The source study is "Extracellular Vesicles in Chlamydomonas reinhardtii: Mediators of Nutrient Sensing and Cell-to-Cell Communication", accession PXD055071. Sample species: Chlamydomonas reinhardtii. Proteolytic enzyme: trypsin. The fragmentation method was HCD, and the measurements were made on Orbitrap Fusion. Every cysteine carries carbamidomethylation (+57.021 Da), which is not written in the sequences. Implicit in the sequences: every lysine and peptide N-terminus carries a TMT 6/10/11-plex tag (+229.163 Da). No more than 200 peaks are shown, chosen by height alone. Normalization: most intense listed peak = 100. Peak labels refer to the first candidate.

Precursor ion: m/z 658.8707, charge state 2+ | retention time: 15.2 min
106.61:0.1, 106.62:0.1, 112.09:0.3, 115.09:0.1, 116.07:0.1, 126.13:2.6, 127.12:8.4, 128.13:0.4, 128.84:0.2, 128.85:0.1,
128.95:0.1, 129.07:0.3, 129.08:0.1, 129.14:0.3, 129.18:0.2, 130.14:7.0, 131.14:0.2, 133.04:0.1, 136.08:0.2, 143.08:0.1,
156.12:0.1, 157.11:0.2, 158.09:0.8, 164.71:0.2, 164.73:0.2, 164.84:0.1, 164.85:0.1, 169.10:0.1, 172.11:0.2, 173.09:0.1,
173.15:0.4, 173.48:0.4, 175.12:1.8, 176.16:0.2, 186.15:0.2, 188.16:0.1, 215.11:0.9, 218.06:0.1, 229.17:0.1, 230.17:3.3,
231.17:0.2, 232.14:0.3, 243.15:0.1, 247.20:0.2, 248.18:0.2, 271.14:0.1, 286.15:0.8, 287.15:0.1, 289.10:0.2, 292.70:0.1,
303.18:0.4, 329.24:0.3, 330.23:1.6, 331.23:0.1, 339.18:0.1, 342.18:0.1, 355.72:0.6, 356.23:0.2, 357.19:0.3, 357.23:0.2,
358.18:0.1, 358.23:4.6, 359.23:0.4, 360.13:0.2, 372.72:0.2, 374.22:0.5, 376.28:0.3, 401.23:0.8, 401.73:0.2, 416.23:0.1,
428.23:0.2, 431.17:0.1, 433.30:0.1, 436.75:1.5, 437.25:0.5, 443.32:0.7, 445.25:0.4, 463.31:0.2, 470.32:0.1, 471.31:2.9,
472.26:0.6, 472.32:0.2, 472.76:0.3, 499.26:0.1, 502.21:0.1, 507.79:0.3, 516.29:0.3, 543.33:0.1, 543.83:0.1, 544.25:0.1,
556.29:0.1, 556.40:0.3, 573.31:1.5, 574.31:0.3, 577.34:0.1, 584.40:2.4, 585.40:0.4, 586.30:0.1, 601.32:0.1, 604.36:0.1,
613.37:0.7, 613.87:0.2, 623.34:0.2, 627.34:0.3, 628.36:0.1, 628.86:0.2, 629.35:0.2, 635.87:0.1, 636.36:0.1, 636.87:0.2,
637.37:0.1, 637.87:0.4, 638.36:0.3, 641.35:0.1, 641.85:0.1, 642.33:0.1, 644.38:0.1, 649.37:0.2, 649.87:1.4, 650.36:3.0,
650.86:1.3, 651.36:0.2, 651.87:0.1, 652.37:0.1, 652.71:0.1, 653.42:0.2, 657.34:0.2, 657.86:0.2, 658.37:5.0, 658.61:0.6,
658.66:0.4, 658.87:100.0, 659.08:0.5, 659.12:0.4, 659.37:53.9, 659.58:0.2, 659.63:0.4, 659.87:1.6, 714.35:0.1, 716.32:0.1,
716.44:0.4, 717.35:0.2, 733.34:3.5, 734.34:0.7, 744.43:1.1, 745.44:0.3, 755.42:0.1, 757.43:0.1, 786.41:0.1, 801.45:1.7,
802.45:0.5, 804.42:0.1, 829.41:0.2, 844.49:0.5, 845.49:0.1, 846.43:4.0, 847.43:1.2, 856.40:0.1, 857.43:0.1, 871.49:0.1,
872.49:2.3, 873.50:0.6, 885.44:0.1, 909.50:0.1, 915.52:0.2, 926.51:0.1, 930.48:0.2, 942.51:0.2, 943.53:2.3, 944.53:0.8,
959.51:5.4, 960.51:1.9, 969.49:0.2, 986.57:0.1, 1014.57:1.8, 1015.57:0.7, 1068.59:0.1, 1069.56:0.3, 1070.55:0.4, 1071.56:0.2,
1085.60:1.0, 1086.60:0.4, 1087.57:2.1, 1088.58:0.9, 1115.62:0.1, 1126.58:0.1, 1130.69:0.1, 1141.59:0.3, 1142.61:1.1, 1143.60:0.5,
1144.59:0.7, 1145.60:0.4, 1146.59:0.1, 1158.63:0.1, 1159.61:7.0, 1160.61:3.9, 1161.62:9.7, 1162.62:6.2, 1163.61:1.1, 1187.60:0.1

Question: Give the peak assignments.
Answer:
175.12 y_1
232.14 y_2
303.18 y_3
374.22 y_4
445.25 y_5
516.29 y_6
573.31 y_7
733.34 y_8
846.43 y_9
959.51 y_10
358.23 b_1
471.31 b_2
584.40 b_3
744.43 b_4
801.45 b_5
872.49 b_6
943.53 b_7
1014.57 b_8
1085.60 b_9
157.11 y_1-H2O
158.09 y_1-NH3
215.11 y_2-NH3
286.15 y_3-NH3
357.19 y_4-NH3
428.23 y_5-NH3
499.26 y_6-NH3
556.29 y_7-NH3
716.32 y_8-NH3
829.41 y_9-NH3
330.23 a_1
443.32 a_2
556.40 a_3
716.44 a_4
844.49 a_6
986.57 a_8
649.87 prec-H2O 2+
650.36 prec-NH3 2+
658.87 prec 2+
115.09 internal-AA-CO
129.07 internal-GA
143.08 internal-AA
218.06 internal-CG
271.14 internal-GAAA
289.10 internal-CGA
360.13 internal-CGAA
112.09 imm. R-NH3
133.04 imm. C(cam)
230.17 whole tag
126.13 reporter
127.12 reporter
128.13 reporter
129.14 reporter
130.14 reporter
131.14 reporter
231.17 whole tag iso1
287.15 y_3-NH3 iso1
359.23 b_1 iso1
585.40 b_3 iso1
650.86 prec-NH3 2+ iso1
651.36 prec-NH3 2+ iso2
651.87 prec-NH3 2+ iso3
659.37 prec 2+ iso1
659.87 prec 2+ iso2
734.34 y_8 iso1
745.44 b_4 iso1
802.45 b_5 iso1
845.49 a_6 iso1
847.43 y_9 iso1
873.50 b_6 iso1
944.53 b_7 iso1
960.51 y_10 iso1
1015.57 b_8 iso1
1086.60 b_9 iso1

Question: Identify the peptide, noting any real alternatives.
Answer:
  QLLCGAAAAGR - 0.99

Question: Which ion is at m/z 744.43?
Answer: That's b_4 at m/z 744.43, in other words the first 4 residues (QLLC), charge 1+.

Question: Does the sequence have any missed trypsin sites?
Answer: No missed sites.